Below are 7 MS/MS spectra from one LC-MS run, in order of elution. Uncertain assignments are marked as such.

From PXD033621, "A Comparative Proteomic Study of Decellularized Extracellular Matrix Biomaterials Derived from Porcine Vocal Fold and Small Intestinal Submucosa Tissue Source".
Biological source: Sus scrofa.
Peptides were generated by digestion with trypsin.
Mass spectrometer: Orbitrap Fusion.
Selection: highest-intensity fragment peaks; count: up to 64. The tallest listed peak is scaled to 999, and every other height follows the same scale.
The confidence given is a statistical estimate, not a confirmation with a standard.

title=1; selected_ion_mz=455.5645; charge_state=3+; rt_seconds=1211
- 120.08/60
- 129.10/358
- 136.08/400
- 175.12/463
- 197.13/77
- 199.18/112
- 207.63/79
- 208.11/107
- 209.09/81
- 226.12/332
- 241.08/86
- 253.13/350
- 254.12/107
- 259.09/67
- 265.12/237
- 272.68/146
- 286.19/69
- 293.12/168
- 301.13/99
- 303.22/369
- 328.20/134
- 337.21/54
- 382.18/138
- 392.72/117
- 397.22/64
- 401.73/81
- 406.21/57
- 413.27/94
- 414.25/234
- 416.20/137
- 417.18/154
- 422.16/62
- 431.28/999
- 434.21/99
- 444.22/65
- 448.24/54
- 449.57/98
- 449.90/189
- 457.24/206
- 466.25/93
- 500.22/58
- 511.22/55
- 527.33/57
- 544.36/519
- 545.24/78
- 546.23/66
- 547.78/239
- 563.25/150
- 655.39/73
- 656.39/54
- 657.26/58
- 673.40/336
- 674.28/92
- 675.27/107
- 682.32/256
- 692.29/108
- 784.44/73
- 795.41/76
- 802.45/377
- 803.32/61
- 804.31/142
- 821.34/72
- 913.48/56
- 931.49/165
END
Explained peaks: immonium Y at 136.08, y1 at 175.12, y3-NH3++ at 207.63, b3-NH3++ at 209.09, int. EE-H2O at 241.08, b2-H2O at 253.13, b2-NH3 at 254.12, int. EE at 259.09, int. YE-CO at 265.12, y4++ at 272.68, y2-NH3 at 286.19, int. YE at 293.12, y2 at 303.22, y5-H2O++ at 328.20, y5++ at 337.21, y6-H2O++ at 392.72, y6++ at 401.73, a3 at 406.21, y3-H2O at 413.27, y3-NH3 at 414.25, b3-H2O at 416.20, b3-NH3 at 417.18, int. YEE at 422.16, y3 at 431.28, b3 at 434.21, p-H2O+++ at 449.57, p-NH3+++ at 449.90, y7-H2O++ at 457.24, y7++ at 466.25, y4-NH3 at 527.33, y4 at 544.36, b4-H2O at 545.24, b4-NH3 at 546.23, y8++ at 547.78, b4 at 563.25, y5-H2O at 655.39, y5 at 673.40, b5-H2O at 674.28, b5-NH3 at 675.27, b5 at 692.29, y6-H2O at 784.44, y6 at 802.45, b6-NH3 at 804.31, b6 at 821.34, y7-H2O at 913.48, y7 at 931.49
Interpretation: [Formyl]-NKYEEEIQKR
Chance of being right: 90%

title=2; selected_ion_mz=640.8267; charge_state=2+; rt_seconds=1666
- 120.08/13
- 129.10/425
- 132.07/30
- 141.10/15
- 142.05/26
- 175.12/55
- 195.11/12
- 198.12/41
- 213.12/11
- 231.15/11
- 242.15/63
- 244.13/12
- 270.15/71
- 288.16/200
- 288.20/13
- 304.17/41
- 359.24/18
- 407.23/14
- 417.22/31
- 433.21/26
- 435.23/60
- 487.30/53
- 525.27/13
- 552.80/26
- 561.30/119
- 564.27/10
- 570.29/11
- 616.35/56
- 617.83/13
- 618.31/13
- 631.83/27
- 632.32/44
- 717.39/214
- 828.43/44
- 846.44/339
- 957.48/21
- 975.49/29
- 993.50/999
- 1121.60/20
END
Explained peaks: none made
Interpretation: not identified

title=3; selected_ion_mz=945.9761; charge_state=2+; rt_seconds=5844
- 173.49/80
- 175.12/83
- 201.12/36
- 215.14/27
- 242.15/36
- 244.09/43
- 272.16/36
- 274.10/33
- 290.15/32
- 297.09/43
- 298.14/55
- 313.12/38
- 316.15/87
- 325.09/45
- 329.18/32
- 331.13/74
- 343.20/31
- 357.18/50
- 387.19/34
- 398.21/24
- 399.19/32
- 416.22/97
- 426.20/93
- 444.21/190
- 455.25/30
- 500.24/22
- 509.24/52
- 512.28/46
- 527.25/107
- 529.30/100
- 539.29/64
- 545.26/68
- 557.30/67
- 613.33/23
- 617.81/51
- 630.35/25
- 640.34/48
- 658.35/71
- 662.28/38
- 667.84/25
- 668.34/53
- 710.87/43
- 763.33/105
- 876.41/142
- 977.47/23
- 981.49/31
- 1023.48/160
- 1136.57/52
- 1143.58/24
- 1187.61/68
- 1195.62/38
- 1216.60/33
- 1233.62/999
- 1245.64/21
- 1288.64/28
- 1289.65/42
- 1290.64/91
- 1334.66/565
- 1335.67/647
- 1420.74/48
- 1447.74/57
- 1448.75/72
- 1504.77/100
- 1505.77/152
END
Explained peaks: y1 at 175.12, b2 at 201.12, int. IT at 215.14, int. AGI at 242.15, int. S[Formyl]Q at 244.09, int. GIT at 272.16, int. SDA at 274.10, y2 at 290.15, b3-H2O at 298.14, b3 at 316.15, int. SDAG at 331.13, int. AGIT at 343.20, int. DAGI at 357.18, b4 at 387.19, a5 at 416.22, b5-H2O at 426.20, b5 at 444.21, a6 at 529.30, b6-H2O at 539.29, b6 at 557.30, a7 at 630.35, b7-H2O at 640.34, b7 at 658.35, y5 at 662.28, y6 at 763.33, y7 at 876.41, y8 at 1023.48, y9 at 1136.57, y10-NH3 at 1216.60, y10 at 1233.62, y11 at 1334.66, y11 iso1 at 1335.67, y12 at 1447.74, y12 iso1 at 1448.75, y13 at 1504.77, y13 iso1 at 1505.77
Interpretation: LSDAGITPLFLTS[Formyl]QEDR
Chance of being right: 85%

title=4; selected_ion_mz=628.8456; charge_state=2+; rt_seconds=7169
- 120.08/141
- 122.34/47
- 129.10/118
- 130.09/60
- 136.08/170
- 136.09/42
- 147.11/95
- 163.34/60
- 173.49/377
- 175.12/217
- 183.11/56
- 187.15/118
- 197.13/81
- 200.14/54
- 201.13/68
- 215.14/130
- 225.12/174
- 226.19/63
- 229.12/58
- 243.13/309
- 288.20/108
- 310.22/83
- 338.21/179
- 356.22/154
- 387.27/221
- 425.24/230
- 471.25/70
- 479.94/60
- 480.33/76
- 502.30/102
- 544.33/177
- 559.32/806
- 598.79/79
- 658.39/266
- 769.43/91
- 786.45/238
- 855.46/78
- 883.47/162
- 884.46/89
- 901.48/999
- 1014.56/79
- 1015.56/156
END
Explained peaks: immonium F at 120.08, y1-H2O at 129.10, y1-NH3 at 130.09, y1 at 147.11, int. ID-CO at 201.13, a2 at 215.14, b2-H2O at 225.12, int. ID at 229.12, b2 at 243.13, b3-H2O at 338.21, b3 at 356.22, b4 at 471.25, y6-NH3 at 769.43, y6 at 786.45, y7-H2O at 883.47, y7-NH3 at 884.46, y7 at 901.48, y8 at 1014.56
Interpretation: [Formyl]-LTIDLHFLEK
Chance of being right: 35%

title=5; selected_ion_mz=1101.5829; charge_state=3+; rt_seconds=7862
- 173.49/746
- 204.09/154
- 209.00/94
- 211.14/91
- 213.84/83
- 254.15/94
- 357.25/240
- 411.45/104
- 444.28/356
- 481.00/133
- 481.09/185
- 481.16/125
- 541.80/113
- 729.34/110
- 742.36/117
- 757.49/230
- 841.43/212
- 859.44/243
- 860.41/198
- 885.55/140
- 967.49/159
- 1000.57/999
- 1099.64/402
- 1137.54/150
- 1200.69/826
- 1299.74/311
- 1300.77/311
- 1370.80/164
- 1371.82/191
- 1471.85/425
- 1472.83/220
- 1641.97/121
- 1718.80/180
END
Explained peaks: int. PL at 211.14, y3 at 357.25, y4 at 444.28, b9-H2O at 742.36, y7 at 757.49, b10-H2O at 841.43, b10 at 859.44, y8 at 885.55, y9 at 1000.57, y10 at 1099.64, y11 at 1200.69, y12 at 1299.74, y13 at 1370.80, y14 at 1471.85, y16 at 1641.97, b21 at 1718.80
Interpretation: GGLGSGMSLVGGYGGPSGLGGITAVTVN[Deamidated]QSLLSPLK
Chance of being right: 90%

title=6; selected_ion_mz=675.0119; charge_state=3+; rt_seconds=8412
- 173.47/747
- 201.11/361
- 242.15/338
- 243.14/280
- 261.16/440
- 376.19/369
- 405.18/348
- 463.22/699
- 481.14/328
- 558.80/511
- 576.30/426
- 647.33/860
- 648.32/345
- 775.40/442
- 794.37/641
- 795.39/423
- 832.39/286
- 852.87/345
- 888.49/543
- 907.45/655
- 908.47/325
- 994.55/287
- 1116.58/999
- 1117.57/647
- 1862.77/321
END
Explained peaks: int. LQ at 242.15, b2 at 243.14, y2 at 261.16, y3 at 376.19, int. FEQ at 405.18, y4 at 463.22, y10++ at 558.80, y5 at 576.30, y6 at 647.33, y7 at 775.40, b6 at 794.37, y8 at 888.49, b7 at 907.45, y10 at 1116.58
Interpretation: IEFEQFLPMLQAISN[Deamidated]NK
Chance of being right: 95%

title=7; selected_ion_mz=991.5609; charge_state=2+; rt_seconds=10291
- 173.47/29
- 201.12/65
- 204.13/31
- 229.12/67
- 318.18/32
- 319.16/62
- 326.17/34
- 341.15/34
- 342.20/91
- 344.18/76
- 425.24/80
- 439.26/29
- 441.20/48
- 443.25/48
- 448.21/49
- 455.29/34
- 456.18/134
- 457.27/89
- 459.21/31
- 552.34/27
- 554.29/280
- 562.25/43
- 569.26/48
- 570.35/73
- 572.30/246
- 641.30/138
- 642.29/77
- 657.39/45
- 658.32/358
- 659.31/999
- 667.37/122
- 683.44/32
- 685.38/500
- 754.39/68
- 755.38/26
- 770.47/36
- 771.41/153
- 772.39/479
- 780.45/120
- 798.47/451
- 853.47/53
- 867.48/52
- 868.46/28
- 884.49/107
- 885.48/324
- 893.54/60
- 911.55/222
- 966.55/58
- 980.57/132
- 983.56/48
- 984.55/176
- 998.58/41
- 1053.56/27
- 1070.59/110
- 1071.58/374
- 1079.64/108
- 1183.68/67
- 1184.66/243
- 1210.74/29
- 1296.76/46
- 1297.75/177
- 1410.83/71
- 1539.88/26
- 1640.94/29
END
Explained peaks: a2 at 201.12, y2 at 204.13, b2 at 229.12, y3 at 319.16, int. ITE-H2O at 326.17, int. PNE at 341.15, b3 at 342.20, int. ITE at 344.18, b4-H2O at 425.24, b4 at 443.25, y4 at 448.21, int. PNEN[Deamidated] at 456.18, int. IITE at 457.27, b5-H2O at 554.29, y5 at 562.25, b5 at 572.30, y6-H2O at 641.30, y6-NH3 at 642.29, a6 at 657.39, y6 at 659.31, b6-H2O at 667.37, b6 at 685.38, y7-H2O at 754.39, a7 at 770.47, y7 at 772.39, b7-H2O at 780.45, b7 at 798.47, y8 at 885.48, b8-H2O at 893.54, b8 at 911.55, b9-H2O at 980.57, y9 at 984.55, b9 at 998.58, y10-H2O at 1053.56, y10 at 1071.58, b10-H2O at 1079.64, y11 at 1184.66, b11 at 1210.74, y12 at 1297.75, y13 at 1410.83, y14 at 1539.88, y15 at 1640.94
Interpretation: DIITEILISVLLPNEN[Deamidated]GK
Chance of being right: 95%